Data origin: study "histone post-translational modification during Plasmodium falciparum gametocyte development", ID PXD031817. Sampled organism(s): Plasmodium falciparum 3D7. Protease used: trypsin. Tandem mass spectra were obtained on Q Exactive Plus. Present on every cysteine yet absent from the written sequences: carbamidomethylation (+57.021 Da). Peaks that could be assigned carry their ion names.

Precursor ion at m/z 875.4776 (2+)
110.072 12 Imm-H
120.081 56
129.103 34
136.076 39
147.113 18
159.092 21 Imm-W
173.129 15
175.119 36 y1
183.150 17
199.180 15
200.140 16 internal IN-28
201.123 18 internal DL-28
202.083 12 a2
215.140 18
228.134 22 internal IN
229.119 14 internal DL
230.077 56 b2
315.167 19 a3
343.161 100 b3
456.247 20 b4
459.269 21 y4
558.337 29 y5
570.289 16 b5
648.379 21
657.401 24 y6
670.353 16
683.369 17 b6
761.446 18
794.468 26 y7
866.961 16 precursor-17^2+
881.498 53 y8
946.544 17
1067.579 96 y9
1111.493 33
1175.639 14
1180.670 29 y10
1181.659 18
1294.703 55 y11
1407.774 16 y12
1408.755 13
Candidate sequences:
1) NDLINIWSHVVGINR	confident
Modifications: none
Chemical formula: C78H124N24O22
Mass error: +4.8 ppm
Backbone bonds with an ion: 11 of 14
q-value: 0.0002
Residues whose order the peaks leave open: N1-D2, G12-N14